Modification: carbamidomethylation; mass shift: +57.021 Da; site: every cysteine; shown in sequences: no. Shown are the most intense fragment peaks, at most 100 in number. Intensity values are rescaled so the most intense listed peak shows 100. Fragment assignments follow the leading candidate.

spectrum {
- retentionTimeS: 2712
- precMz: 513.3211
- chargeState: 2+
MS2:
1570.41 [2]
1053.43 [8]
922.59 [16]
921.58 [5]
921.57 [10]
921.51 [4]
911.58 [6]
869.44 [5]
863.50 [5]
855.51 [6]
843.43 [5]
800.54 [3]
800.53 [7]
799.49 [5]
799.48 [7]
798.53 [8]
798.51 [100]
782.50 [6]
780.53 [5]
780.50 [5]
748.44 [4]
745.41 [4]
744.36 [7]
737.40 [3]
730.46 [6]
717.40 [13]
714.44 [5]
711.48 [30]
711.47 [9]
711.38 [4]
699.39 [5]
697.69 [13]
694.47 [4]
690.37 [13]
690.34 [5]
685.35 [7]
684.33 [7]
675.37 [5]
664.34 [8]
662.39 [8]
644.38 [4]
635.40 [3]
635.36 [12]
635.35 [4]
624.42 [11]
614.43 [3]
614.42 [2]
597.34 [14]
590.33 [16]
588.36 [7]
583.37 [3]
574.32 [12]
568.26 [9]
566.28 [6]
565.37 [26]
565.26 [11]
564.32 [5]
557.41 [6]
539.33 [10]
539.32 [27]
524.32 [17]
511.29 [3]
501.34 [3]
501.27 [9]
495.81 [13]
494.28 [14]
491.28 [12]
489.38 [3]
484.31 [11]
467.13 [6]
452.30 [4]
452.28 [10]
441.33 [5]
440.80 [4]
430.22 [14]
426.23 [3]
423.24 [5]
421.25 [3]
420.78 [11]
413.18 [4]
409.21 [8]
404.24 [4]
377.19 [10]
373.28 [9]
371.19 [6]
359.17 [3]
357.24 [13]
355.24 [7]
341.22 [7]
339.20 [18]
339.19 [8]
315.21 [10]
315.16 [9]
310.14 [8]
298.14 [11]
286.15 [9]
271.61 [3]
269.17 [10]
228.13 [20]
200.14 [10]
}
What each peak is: 373.28 (y3 +IIK), 501.34 (y4 +Q), 614.42 (y5 +I), 711.48 (y6 +P), 798.51 (y7 +S), 911.58 (y8 +L), 228.13 (b2 +NL), 315.16 (b3 +S), 484.31 (y4-NH3), 780.50 (y7-H2O), 298.14 (b3-NH3), 635.35 (b6-H2O), 748.44 (b7-H2O), 200.14 (a2), 339.20 (int. PIQ), 426.23 (int. SPIQ), 452.28 (int. PIQI)
Proposed peptide: NLSPIQIIK
Chance of being right: 99%
Elemental formula: C47H84N12O13
Calculated monoisotopic mass: 1024.6281 Da
Precursor error: -0.4 ppm
Intensity explained: 28%
Organism: Candidatus Lokiarchaeum

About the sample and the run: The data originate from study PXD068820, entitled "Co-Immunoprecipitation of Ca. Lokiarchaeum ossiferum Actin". The sample originates from Candidatus Lokiarchaeum ossiferum. Sample conditions: material: formaldehyde-crosslinked cell lysate; treatment: IgG beads (control); extract: immunoprecipitation, on-bead digest. Enzymatic digestion was performed using trypsin. The data come from timsTOF HT.